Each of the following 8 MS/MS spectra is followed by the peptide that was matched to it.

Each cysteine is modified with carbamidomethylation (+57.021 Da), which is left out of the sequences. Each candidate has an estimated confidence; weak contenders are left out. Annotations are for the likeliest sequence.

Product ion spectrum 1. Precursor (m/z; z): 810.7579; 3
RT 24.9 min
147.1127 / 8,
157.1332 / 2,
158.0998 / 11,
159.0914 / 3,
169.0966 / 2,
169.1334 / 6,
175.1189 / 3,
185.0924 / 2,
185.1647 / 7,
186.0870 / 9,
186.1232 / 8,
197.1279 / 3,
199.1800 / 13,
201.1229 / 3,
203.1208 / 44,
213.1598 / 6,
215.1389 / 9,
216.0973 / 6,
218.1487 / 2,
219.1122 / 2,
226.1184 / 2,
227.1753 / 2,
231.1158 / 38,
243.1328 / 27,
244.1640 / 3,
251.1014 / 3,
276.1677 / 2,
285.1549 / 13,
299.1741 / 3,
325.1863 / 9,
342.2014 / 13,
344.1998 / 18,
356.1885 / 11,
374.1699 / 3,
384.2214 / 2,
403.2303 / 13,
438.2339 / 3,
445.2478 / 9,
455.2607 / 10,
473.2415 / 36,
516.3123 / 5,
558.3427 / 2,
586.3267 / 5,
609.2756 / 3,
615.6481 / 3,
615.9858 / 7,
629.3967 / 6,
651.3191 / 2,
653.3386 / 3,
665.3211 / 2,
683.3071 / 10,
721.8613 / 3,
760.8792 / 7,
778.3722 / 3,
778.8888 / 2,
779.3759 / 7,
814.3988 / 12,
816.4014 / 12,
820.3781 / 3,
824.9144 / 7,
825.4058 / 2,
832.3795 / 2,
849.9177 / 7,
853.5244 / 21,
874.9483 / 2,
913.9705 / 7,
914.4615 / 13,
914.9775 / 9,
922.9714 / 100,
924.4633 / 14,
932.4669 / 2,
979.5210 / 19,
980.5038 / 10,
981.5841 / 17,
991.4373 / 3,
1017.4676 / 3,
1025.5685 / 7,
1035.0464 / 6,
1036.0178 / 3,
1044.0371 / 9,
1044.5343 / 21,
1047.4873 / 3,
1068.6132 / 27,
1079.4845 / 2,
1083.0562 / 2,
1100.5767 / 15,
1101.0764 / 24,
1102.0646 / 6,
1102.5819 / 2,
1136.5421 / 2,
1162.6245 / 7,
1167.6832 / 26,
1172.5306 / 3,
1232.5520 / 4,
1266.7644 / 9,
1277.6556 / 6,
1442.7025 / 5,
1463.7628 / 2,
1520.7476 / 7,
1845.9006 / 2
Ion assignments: 147.1127 is y1 | 159.0914 is W immonium | 169.1334 is int. PV-CO | 185.1647 is int. VI-CO | 186.0870 is int. QG | 197.1279 is int. PV | 199.1800 is int. LI-CO | 201.1229 is y2-NH3 | 203.1208 is a2 | 213.1598 is int. VI | 215.1389 is int. IE-CO | 218.1487 is y2 | 227.1753 is int. LI | 231.1158 is b2 | 243.1328 is int. IE | 285.1549 is int. VQG | 325.1863 is int. PVQ | 342.2014 is int. VIE | 344.1998 is b3 | 403.2303 is y4 | 445.2478 is a4 | 473.2415 is b4 | 516.3123 is y5 | 586.3267 is b5 | 629.3967 is y6 | 760.8792 is y14²⁺ | 816.4014 is y15-NH3²⁺ | 824.9144 is y15²⁺ | 913.9705 is y17-H2O²⁺ | 914.4615 is y17-NH3²⁺ | 922.9714 is y17²⁺ | 979.5210 is y18²⁺ | 1025.5685 is y10 | 1044.0371 is y19²⁺ | 1044.5343 is y19²⁺ 13C | 1100.5767 is y20²⁺ | 1101.0764 is y20²⁺ 13C | 1162.6245 is y11 | 1277.6556 is y12 | 1520.7476 is y14
Assignment: MVIEIPVQGWDHGTTHLINAAK
Est. probability: 99%
Close rivals: nothing close

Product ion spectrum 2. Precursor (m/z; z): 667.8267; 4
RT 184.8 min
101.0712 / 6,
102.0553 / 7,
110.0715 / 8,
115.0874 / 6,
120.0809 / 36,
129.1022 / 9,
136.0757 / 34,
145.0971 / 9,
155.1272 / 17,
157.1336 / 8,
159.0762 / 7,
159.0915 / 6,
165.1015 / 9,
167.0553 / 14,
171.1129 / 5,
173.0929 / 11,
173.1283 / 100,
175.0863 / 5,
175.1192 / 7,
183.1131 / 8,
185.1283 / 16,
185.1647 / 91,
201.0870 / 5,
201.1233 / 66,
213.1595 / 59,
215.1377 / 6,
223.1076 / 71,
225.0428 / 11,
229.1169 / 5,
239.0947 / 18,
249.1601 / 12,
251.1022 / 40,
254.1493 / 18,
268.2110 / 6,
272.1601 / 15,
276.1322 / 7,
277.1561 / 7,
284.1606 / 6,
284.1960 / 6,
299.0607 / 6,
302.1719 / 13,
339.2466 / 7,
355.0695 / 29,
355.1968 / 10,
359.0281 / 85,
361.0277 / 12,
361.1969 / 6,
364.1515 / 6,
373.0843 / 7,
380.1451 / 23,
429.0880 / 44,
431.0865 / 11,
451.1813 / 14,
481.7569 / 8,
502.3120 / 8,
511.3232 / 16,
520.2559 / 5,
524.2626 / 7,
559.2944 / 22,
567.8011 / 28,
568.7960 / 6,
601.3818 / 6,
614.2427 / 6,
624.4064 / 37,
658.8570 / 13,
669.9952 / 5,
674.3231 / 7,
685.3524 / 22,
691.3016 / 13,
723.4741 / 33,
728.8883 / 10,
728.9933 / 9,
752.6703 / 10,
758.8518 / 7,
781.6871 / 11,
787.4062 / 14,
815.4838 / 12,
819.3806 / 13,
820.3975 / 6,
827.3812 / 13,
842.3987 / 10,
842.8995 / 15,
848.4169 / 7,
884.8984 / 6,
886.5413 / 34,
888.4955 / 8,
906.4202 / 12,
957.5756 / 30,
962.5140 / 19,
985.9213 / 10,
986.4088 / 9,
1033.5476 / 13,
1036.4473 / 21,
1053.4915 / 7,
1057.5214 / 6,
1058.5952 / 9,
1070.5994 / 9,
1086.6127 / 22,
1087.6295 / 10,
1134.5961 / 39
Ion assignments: 110.0715 is H immonium | 120.0809 is F immonium | 136.0757 is Y immonium | 159.0915 is W immonium | 175.1192 is y1 | 185.1647 is a2 | 213.1595 is b2 | 254.1493 is int. LSA-H2O | 272.1601 is int. LSA | 284.1606 is int. LTS-H2O | 302.1719 is int. LTS | 361.1969 is y2 | 524.2626 is y3 | 567.8011 is b11-H2O²⁺ | 691.3016 is y18³⁺ | 728.9933 is y19³⁺ | 752.6703 is y20³⁺ | 758.8518 is y13²⁺ | 781.6871 is y21³⁺ | 819.3806 is y6 | 827.3812 is y14²⁺ | 884.8984 is y15²⁺ | 906.4202 is y7 | 985.9213 is y17²⁺ | 1036.4473 is y18²⁺ | 1053.4915 is y8
Assignment: LVLSALTSDN[Deamidated]HGATYAFSGTHYWR
Est. probability: 99%
Close rivals: nothing close

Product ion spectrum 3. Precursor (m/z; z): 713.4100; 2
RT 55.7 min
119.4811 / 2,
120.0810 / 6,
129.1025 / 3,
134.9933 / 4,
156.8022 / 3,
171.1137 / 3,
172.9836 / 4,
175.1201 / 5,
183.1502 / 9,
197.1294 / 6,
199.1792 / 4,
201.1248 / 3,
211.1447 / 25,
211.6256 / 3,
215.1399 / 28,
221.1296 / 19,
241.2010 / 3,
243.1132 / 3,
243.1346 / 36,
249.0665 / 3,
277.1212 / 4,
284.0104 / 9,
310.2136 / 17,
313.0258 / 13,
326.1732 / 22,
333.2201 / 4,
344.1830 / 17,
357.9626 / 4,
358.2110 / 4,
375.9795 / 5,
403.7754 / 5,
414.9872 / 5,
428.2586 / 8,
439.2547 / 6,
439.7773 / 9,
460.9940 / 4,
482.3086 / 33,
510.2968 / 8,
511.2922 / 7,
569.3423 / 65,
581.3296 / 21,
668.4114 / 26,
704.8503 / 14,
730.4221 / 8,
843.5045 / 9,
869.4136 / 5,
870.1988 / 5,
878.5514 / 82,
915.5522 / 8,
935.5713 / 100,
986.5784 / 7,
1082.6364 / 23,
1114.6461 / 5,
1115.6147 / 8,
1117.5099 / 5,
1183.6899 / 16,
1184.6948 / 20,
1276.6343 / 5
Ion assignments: 120.0810 is F immonium | 175.1201 is y1 | 183.1502 is int. PL-CO | 211.1447 is int. PL | 215.1399 is a2 | 243.1346 is b2 | 310.2136 is int. PLV | 326.1732 is b3-H2O | 344.1830 is b3 | 439.7773 is y8²⁺ | 482.3086 is y4 | 569.3423 is y5 | 668.4114 is y6 | 878.5514 is y8 | 935.5713 is y9 | 1082.6364 is y10 | 1183.6899 is y11 | 1184.6948 is y11 13C
Assignment: LETFGPLVSPPIR
Est. probability: 99%
Close rivals: nothing close

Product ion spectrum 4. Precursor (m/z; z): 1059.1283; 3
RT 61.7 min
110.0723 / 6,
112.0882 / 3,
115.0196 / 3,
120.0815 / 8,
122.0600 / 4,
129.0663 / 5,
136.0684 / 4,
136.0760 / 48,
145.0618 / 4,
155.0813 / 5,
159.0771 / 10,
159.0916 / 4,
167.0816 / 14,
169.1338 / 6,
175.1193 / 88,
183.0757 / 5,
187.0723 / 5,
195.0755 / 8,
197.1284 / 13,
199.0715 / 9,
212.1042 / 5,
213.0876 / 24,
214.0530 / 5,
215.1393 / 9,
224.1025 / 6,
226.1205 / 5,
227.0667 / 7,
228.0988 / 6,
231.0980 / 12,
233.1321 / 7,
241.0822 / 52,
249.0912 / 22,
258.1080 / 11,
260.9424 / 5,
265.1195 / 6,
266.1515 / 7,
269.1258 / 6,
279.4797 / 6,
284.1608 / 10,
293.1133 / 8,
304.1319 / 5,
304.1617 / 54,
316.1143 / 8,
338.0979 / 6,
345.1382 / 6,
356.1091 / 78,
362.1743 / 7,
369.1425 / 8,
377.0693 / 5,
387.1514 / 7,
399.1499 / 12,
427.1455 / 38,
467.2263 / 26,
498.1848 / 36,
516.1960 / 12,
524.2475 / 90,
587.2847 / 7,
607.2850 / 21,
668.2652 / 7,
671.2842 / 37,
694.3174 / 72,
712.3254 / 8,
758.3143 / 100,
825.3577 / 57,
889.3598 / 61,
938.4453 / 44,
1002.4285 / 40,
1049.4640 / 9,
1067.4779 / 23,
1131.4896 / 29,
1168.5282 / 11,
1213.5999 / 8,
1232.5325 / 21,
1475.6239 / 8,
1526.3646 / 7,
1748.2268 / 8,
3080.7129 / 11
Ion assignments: 112.0882 is R-NH3 immonium | 120.0815 is F immonium | 136.0760 is Y immonium | 159.0771 is int. SA | 175.1193 is y1 | 187.0723 is int. DA | 213.0876 is int. TE-H2O | 231.0980 is int. TE | 265.1195 is int. YE-CO | 293.1133 is int. YE | 304.1617 is y2 | 316.1143 is int. EDA | 467.2263 is y3 | 524.2475 is y4 | 607.2850 is y5-CH4SO | 671.2842 is y5 | 694.3174 is y6-CH4SO | 758.3143 is y6 | 825.3577 is y7-CH4SO | 889.3598 is y7 | 938.4453 is y8-CH4SO | 1131.4896 is y9 | 1168.5282 is y10-CH4SO | 1232.5325 is y10
Assignment: FEDATSALVTGQSYENMVTEIMSM[Oxidation]GYER
Est. probability: 90%
Close rivals: nothing close

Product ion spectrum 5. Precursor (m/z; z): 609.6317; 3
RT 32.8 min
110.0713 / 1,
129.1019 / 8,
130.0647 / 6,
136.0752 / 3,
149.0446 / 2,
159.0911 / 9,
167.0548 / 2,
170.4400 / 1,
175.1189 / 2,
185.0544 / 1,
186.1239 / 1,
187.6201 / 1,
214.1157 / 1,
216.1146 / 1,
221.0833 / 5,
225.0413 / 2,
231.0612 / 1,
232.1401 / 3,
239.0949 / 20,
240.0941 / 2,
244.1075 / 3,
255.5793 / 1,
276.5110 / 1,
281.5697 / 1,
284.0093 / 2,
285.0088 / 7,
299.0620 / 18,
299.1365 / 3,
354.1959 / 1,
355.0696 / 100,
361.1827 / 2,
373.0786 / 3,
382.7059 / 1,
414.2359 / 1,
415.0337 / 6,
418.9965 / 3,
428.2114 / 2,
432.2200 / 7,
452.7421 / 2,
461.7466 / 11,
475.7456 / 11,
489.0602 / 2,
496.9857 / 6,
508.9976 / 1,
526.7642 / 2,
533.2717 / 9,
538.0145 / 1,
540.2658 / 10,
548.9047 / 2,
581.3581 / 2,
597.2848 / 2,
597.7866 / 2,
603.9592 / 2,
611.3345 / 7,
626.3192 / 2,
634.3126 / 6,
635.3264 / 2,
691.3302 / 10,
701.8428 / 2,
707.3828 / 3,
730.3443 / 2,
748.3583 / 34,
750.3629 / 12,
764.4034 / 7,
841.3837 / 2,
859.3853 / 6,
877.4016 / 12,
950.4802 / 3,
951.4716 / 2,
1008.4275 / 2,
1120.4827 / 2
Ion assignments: 110.0713 is H immonium | 159.0911 is W immonium | 175.1189 is y1 | 186.1239 is b2 | 232.1401 is y2 | 354.1959 is b7²⁺ | 361.1827 is y3 | 382.7059 is b8²⁺ | 432.2200 is y4 | 475.7456 is b9²⁺ | 533.2717 is y5 | 540.2658 is b10²⁺ | 597.2848 is b12²⁺ | 597.7866 is b12²⁺ 13C | 603.9592 is parent-NH3³⁺ | 634.3126 is y6 | 691.3302 is y7 | 707.3828 is b7 | 730.3443 is y8-H2O | 748.3583 is y8 | 764.4034 is b8 | 841.3837 is y17-NH3²⁺ | 859.3853 is y9-H2O | 877.4016 is y9 | 950.4802 is b9
Assignment: KGPSHSLGWEGGTTAEGR
Est. probability: 99%
Close rivals: nothing close

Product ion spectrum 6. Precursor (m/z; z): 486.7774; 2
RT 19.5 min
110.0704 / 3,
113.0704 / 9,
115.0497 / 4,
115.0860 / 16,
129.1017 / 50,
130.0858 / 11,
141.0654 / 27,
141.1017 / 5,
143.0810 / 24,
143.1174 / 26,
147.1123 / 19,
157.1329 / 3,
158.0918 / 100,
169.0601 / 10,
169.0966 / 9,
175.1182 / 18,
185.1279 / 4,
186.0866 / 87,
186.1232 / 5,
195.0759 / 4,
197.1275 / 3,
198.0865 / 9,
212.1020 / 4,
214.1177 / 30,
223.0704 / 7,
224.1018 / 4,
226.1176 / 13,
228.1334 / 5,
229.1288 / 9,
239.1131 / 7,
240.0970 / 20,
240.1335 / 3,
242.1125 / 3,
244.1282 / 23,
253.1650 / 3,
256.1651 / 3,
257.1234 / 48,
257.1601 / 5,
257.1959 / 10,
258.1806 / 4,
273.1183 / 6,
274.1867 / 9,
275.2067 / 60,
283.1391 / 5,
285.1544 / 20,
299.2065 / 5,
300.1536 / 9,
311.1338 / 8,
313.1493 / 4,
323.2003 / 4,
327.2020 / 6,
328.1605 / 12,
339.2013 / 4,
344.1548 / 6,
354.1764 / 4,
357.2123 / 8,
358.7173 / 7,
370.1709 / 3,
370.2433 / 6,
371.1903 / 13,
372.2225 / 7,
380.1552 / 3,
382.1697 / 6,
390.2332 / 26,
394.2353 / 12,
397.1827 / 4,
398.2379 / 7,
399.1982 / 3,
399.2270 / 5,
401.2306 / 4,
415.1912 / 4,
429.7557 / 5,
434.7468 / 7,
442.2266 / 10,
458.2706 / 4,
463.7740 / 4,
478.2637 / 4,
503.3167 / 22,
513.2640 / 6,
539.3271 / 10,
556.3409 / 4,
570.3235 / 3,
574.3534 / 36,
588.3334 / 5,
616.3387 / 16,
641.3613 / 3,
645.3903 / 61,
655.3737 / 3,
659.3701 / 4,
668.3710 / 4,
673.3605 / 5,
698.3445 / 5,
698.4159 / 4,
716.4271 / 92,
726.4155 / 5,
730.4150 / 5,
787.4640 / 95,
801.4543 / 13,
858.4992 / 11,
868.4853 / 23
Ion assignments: 115.0860 is int. AA-CO | 129.1017 is y1-H2O | 130.0858 is y1-NH3 | 143.0810 is int. AA | 147.1123 is y1 | 157.1329 is int. AL-CO | 158.0918 is a2 | 169.0601 is b2-NH3 | 185.1279 is int. AL | 186.0866 is b2 | 214.1177 is int. AAA | 229.1288 is a3 | 239.1131 is b3-H2O | 240.0970 is b3-NH3 | 244.1282 is int. DK | 256.1651 is int. AAL | 257.1234 is b3 | 257.1959 is y2-H2O | 258.1806 is y2-NH3 | 275.2067 is y2 | 285.1544 is int. AAAA | 300.1536 is int. ALD | 311.1338 is b4-NH3 | 323.2003 is y6²⁺ | 327.2020 is int. AAAL | 328.1605 is b4 | 357.2123 is int. LDK | 358.7173 is y7²⁺ | 371.1903 is int. AALD | 372.2225 is y3-H2O | 382.1697 is b5-NH3 | 390.2332 is y3 | 394.2353 is y8²⁺ | 399.1982 is b5 | 429.7557 is y9²⁺ | 478.2637 is parent-NH3²⁺ | 503.3167 is y4 | 556.3409 is y5-H2O | 574.3534 is y5 | 645.3903 is y6 | 698.3445 is b8 | 698.4159 is y7-H2O | 716.4271 is y7 | 787.4640 is y8 | 858.4992 is y9
Assignment: NAAAAALDKK
Est. probability: 99%
Close rivals: nothing close

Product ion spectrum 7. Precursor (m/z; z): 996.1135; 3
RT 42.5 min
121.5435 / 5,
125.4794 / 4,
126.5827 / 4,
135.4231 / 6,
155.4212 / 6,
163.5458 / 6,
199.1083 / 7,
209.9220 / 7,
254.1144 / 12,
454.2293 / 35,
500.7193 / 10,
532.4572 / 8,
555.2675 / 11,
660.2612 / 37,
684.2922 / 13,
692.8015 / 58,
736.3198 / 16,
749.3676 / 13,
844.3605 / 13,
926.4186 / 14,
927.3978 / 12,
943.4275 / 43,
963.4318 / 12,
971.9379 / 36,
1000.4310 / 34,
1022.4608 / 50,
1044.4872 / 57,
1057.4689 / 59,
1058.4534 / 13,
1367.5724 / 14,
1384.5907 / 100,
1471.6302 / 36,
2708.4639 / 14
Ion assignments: 199.1083 is int. TP | 500.7193 is y10²⁺ | 660.2612 is y6 | 684.2922 is y14-NH3²⁺ | 692.8015 is y14²⁺ | 736.3198 is y15²⁺ | 844.3605 is b8 | 943.4275 is b9 | 963.4318 is y20-NH3²⁺ | 971.9379 is y20²⁺ | 1000.4310 is y10 | 1022.4608 is y21²⁺ | 1044.4872 is b10 | 1057.4689 is y11 | 1367.5724 is y14-NH3 | 1384.5907 is y14 | 1471.6302 is y15
Assignment: ANGSWQEAVTPSSVTSPTEGPGSVHSDTSN
Est. probability: 90%
Close rivals: nothing close

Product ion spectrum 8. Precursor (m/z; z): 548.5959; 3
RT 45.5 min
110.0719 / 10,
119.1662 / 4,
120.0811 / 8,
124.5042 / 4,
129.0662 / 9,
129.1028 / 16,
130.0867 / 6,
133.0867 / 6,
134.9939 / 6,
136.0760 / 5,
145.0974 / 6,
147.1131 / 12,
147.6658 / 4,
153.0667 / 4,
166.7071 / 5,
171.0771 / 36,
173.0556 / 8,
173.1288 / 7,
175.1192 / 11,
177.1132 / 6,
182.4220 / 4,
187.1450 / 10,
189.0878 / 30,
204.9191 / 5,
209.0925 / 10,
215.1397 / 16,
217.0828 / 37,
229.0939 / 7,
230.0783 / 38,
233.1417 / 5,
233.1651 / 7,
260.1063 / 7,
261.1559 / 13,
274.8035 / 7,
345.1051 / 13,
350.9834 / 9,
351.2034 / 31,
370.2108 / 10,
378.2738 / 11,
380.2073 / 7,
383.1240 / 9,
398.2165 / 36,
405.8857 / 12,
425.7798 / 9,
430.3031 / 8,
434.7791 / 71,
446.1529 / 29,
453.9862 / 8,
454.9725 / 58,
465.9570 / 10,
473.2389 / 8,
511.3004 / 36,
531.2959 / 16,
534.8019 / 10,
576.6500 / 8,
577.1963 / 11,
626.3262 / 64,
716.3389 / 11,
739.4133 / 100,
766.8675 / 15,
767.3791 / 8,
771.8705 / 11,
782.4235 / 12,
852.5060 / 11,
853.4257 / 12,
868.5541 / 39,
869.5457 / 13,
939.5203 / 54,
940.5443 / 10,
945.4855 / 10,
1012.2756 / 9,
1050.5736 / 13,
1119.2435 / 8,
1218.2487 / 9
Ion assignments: 110.0719 is H immonium | 129.1028 is y1-H2O | 130.0867 is y1-NH3 | 147.1131 is y1 | 189.0878 is a2 | 217.0828 is b2 | 230.0783 is int. DN | 260.1063 is int. MQ | 261.1559 is y2 | 345.1051 is int. DND | 370.2108 is y6²⁺ | 380.2073 is y3-H2O | 398.2165 is y3 | 446.1529 is b4 | 511.3004 is y4 | 577.1963 is b5 | 626.3262 is y5 | 739.4133 is y6 | 771.8705 is y13²⁺ | 852.5060 is y7 | 939.5203 is y8 | 1050.5736 is y9-NH3
Assignment: TDNDMQSILDLHNK
Est. probability: 99%
Close rivals: nothing close

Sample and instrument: The sample was obtained from Homo sapiens. The technique used to fragment the peptides was HCD.